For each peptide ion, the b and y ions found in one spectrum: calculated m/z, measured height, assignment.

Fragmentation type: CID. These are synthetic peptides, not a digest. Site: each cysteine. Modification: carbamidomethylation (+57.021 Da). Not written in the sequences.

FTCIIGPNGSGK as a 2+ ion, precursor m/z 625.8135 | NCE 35
249.1234/3 b2
348.1878/2 y4
409.1540/9 b3
501.7555/18 y10²⁺
522.2381/21 b4
552.2793/3 y11²⁺
559.2834/19 y6
616.3049/100 y7
635.3221/14 b5
692.3436/9 b6
729.3890/38 y8
842.4730/11 y9
903.4393/1 b8
1002.5037/10 y10
1047.4928/1 b10
1104.5143/1 b11

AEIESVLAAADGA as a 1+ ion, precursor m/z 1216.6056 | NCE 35
443.2137/3 b4
588.2988/11 y7
629.3141/9 b6
687.3672/2 y8
742.3981/19 b7
774.3992/4 y9
813.4352/46 b8
884.4724/100 b9
903.4418/2 y10
955.5095/90 b10
1016.5259/5 y11
1070.5364/68 b11
1127.5579/75 b12
1145.5685/4 y12

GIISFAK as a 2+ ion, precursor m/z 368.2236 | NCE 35
147.1128/1 y1
171.1128/39 b2
283.1708/7 y5²⁺
284.1969/12 b3
452.2504/29 y4
565.3344/100 y5
589.3344/1 b6

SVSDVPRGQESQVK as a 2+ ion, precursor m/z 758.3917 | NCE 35
246.1812/4 y2
274.1397/1 b3
371.1981/9 b7²⁺
374.2398/1 y3
388.2009/2 y7²⁺
389.1667/6 b4
461.2718/15 y4
488.2351/4 b5
514.7778/12 y9²⁺
564.3120/100 y10²⁺
571.7755/3 b11²⁺
590.3144/3 y5
621.8255/8 y11²⁺
635.8047/7 b12²⁺
665.3415/24 y12²⁺
685.3389/5 b13²⁺
714.8757/3 y13²⁺
718.3730/3 y6
741.3890/11 b7
775.3945/6 y7
798.4105/1 b8
926.4690/5 b9
931.4955/2 y8
1028.5483/31 y9
1055.5116/25 b10
1127.6167/3 y10
1142.5437/6 b11
1242.6437/2 y11
1270.6022/19 b12
1329.6757/4 y12
1369.6707/19 b13

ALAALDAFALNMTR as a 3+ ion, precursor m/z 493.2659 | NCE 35
185.1284/19 b2
256.1656/5 b3
276.1666/2 y2
317.6707/5 y5²⁺
327.2027/5 b4
353.1892/5 y6²⁺
407.2071/10 y3
440.2867/5 b5
462.2420/5 y8²⁺
519.7555/2 y9²⁺
521.2501/29 y4
555.3137/2 b6
576.2975/10 y10²⁺
611.8161/12 y11²⁺
626.3508/10 b7
634.3341/14 y5
647.3347/100 y12²⁺
705.3712/7 y6
773.4192/12 b8
844.4564/21 b9

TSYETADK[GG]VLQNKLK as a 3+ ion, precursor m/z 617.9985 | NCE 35
189.0870/3 b2
481.1929/1 b4
502.3347/1 y4
542.8455/3 y8²⁺
555.2591/16 b9²⁺
600.3589/7 y9²⁺
611.8011/2 b10²⁺
635.8775/5 y10²⁺
686.4014/10 y11²⁺
743.4774/2 y6
750.9227/27 y12²⁺
832.4543/100 y13²⁺
853.4414/1 b14²⁺
875.9703/10 y14²⁺

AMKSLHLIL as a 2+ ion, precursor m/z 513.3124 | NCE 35
203.0849/8 b2
245.1860/9 y2
334.6811/8 b6²⁺
358.2700/2 y3
391.2231/50 b7²⁺
412.2737/18 y7²⁺
418.2119/1 b4
447.7651/100 b8²⁺
477.7939/4 y8²⁺
495.3289/22 y4
531.2960/4 b5
608.4130/1 y5
668.3549/17 b6
695.4450/8 y6
781.4389/30 b7
823.5400/13 y7
894.5229/3 b8

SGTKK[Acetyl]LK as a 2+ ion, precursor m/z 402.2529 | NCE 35
145.0608/15 b2
147.1128/53 y1
246.1084/12 b3
260.1969/67 y2
279.7023/2 y4²⁺
329.2001/3 b6²⁺
330.2262/83 y5²⁺
358.7369/59 y6²⁺
374.2034/20 b4
430.3024/41 y3
544.3090/22 b5
558.3973/53 y4
657.3930/100 b6
659.4450/35 y5
716.4665/6 y6

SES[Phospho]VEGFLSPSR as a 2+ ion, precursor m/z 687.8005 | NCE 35
217.0819/4 b2
262.1510/5 y2
353.6978/2 y6²⁺
359.2037/56 y3
382.2085/2 y7²⁺
384.0803/5 b3
446.2358/100 y4
446.7298/16 y8²⁺
483.1487/8 b4
496.2640/5 y9²⁺
559.3198/76 y5
579.7632/7 y10²⁺
612.1913/21 b5
644.2845/74 y11²⁺
669.2127/53 b6
706.3882/12 y6
763.4097/49 y7
816.2811/8 b7
892.4523/38 y8
929.3652/9 b8
991.5208/5 y9
1016.3972/9 b9
1113.4500/3 b10
1158.5190/3 y10
1200.4821/2 b11

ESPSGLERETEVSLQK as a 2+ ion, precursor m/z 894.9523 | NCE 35
275.1714/3 y2
388.2554/6 y3
428.7116/2 b8²⁺
458.1881/2 b5
475.2875/31 y4
543.7567/2 b10²⁺
545.2986/2 y9²⁺
571.2722/3 b6
574.3559/22 y5
608.2780/3 b11²⁺
657.8123/5 b12²⁺
694.8726/5 y12²⁺
700.3148/4 b7
701.3282/8 b13²⁺
703.3985/6 y6
738.3887/2 y13²⁺
757.8703/4 b14²⁺
786.9150/64 y14²⁺
804.4462/12 y7
821.8996/15 b15²⁺
830.4310/100 y15²⁺
856.4159/11 b8
933.4888/4 y8
985.4585/6 b9
1086.5062/8 b10
1089.5898/14 y9
1215.5488/34 b11
1218.6324/4 y10
1314.6172/48 b12
1331.7166/3 y11
1388.7380/3 y12
1401.6492/12 b13
1475.7700/3 y13
1514.7333/32 b14
1642.7919/14 b15

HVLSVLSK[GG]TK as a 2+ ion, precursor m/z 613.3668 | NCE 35
237.1346/34 b2
248.1605/2 y2
350.2187/6 b3
437.2507/3 b4
490.2984/8 y3
536.3191/6 b5
540.3140/2 b9²⁺
544.8373/2 y9²⁺
577.3304/17 y4
649.4032/9 b6
690.4145/21 y5
736.4352/3 b7
789.4828/9 y6
876.5149/30 y7
978.5731/3 b8
989.5990/100 y8
1079.6207/5 b9
1088.6674/9 y9

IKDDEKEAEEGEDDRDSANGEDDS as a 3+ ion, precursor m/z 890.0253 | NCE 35
336.1038/2 y3
357.2133/4 b3
465.1464/2 y4
472.2402/13 b4
522.1678/5 y5
529.7537/4 b9²⁺
594.2750/7 b10²⁺
601.2828/7 b5
622.7857/4 b11²⁺
636.2108/9 y6
687.3070/13 b12²⁺
707.2479/5 y7
729.3777/9 b6
741.2666/2 y14²⁺
744.8204/27 b13²⁺
794.2799/13 y8
802.3339/24 b14²⁺
805.7879/5 y15²⁺
858.4203/9 b7
870.3091/2 y16²⁺
880.3845/5 b15²⁺
929.4575/11 b8
937.8979/33 b16²⁺
970.3490/4 y18²⁺
981.4139/24 b17²⁺
1016.9326/87 b18²⁺
1034.3965/9 y19²⁺
1058.5000/11 b9
1065.4080/25 y10
1073.9540/100 b19²⁺
1098.9178/35 y20²⁺
1102.4647/33 b20²⁺
1156.4313/16 y21²⁺
1166.9860/91 b21²⁺
1180.4349/18 y11
1187.5426/7 b10
1213.9447/71 y22²⁺
1224.4995/38 b22²⁺
1277.9922/4 y23²⁺
1282.0129/7 b23²⁺
1295.4618/7 y12
1481.5259/5 y14
1488.6337/4 b13
1610.5685/2 y15

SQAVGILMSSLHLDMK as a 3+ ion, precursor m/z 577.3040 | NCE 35
216.0979/9 b2
278.1533/6 y2
287.1350/5 b3
386.2034/3 b4
443.2249/3 b5
506.2643/1 y4
531.2595/3 y9²⁺
556.3090/7 b6
587.8016/2 y10²⁺
643.3232/2 y5
644.3436/3 y11²⁺
669.3930/1 b7
672.8544/30 y12²⁺
722.3885/24 y13²⁺
726.8794/9 b14²⁺
756.4073/1 y6
757.9071/100 y14²⁺
843.4393/4 y7